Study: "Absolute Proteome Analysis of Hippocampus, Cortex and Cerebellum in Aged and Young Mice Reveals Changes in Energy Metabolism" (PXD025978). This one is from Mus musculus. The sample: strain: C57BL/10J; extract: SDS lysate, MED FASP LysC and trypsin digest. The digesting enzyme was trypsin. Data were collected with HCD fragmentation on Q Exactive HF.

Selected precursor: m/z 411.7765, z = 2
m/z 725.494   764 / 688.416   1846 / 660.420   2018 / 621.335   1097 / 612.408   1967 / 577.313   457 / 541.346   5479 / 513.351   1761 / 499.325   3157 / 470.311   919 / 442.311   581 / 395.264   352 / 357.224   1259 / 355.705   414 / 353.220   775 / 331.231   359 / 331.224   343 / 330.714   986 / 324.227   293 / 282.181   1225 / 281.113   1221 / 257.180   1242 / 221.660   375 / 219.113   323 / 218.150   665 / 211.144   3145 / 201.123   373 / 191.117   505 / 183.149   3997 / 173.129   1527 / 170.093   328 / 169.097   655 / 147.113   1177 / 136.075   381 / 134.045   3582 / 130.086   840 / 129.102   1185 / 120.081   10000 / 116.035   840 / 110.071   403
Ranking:
1. PIIPALAK | 0.99
Chemical formula: C40H71N9O9; Monoisotopic mass: 821.5375 Da; Mass error: +1.2 ppm; Bond coverage: 6 of 7; Source protein: Microtubule-associated protein 6 (Map6, Q7TSJ2); Position in protein: 811-818; Protein's organism: Mus musculus; Termini: one end was not made by the enzyme; Stretches of unproven order: P4-A5
Peak labels: 129.102 [y1-H2O]; 130.086 [y1-NH3]; 147.113 [y1]; 183.149 [a2]; 201.123 [y2-NH3]; 211.144 [b2]; 218.150 [y2]; 282.181 [IPA internal]; 324.227 [b3]; 331.231 [y3]; 353.220 [PALA internal]; 395.264 [IIPA internal]; 499.325 [y5]; 612.408 [y6]; 725.494 [y7]